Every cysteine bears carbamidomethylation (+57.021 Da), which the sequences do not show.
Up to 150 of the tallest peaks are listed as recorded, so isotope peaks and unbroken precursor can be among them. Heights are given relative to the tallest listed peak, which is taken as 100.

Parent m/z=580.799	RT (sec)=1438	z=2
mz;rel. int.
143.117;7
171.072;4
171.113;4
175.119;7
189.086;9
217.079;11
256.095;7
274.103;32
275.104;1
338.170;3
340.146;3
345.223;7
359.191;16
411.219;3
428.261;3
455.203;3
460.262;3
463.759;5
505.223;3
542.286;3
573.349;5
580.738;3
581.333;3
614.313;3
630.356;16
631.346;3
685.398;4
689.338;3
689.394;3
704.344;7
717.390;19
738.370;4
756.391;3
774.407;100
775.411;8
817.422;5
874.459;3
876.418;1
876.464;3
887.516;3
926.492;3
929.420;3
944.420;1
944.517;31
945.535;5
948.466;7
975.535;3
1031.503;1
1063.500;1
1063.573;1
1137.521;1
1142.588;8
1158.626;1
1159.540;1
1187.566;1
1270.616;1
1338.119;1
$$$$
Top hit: SEGIGSGLDAVR, confident
Elemental formula: C47H81N15O19
Backbone bonds with an ion: 7 of 11
Protein: HECT-type E3 ubiquitin transferase (LOC101507659, A0A1S2XJW6)
Measured neutral mass: 1159.583 Da
Order not shown by the fragments: S1-E2, G7-D9, A10-V11
Annotation: 143.117 is int(GI-CO); 171.113 is int(GI); 175.119 is y1; 189.086 is a2; 217.079 is b2; 256.095 is b3-H2O; 274.103 is b3; 275.104 is b3 isotope; 345.223 is y3; 359.191 is y7 2+; 463.759 is y10-H2O 2+; 630.356 is y6; 717.390 is y7; 756.391 is y8-H2O; 774.407 is y8; 775.411 is y8 isotope; 926.492 is y10-H2O; 944.517 is y10

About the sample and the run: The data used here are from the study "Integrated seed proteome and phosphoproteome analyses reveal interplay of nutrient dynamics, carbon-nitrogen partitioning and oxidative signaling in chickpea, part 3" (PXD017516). The sample derives from Cicer arietinum. Phenol extraction with methanolic ammonium acetate precipitation, TFE-based in-solution trypsin digestion, TiO2 phosphopeptide enrichment; LC-MS/MS on TripleTOF 6600. Proteins were cut into peptides with trypsin. The measurements were made on TripleTOF 6600.